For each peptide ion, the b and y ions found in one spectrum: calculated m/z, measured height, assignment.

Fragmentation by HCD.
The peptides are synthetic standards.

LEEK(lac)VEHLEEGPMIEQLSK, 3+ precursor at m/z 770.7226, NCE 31
147.113 36 y1
234.145 21 y2
243.134 100 b2
372.177 15 b3
475.287 10 y4
566.289 22 y10++
604.330 28 y5
717.414 22 y6
731.857 6 b12++
848.455 8 y7
869.938 22 y15++
937.463 8 b7
945.507 31 y8
982.469 9 b16++
1002.529 45 y9
1034.517 68 y17++
1050.547 9 b8
1099.038 11 y18++
1131.571 25 y10
1260.614 28 y11
1308.632 7 b10
1373.698 12 y12
1462.706 3 b12

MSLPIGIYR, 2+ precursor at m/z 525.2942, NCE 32
175.119 21 y1
219.080 26 b2
254.648 1 y4++
332.164 6 b3
338.182 8 y2
359.716 30 y6++
416.258 11 y7++
429.217 3 b4
451.266 2 y3
508.288 30 y4
599.322 1 b6
621.372 15 y5
718.425 100 y6
831.509 3 y7
918.541 15 y8

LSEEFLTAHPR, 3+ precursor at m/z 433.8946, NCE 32
175.119 14 y1
201.123 25 b2
205.119 4 y3++
240.638 3 y4++
272.172 59 y2
291.161 6 y5++
347.703 5 y6++
409.231 31 y3
421.238 6 y7++
459.209 5 b4
480.268 41 y4
485.759 9 y8++
550.280 11 y9++
563.282 4 b10++
581.315 100 y5
593.796 16 y10++
694.399 58 y6
841.468 34 y7
970.510 11 y8

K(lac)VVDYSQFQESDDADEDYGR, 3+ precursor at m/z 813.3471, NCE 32
175.119 38 y1
232.140 38 y2
300.192 62 b2
382.695 11 b6++
395.204 97 y3
446.724 2 b7++
510.231 39 y4
514.287 47 b4
520.258 5 b8++
571.715 1 y10++
639.273 69 y5
648.809 9 b10++
677.350 41 b5
692.325 1 b11++
700.266 5 y12++
754.300 59 y6
764.383 21 b6
773.800 6 y13++
825.337 60 y7
837.829 4 y14++
892.441 47 b7
940.364 38 y8
964.905 2 b16++
1039.510 11 b8
1055.391 56 y9
1142.423 100 y10
1271.466 57 y11
1296.611 11 b10
1383.643 2 b11
1399.524 6 y12
1498.670 1 b12
1613.697 3 b13
1761.683 5 y15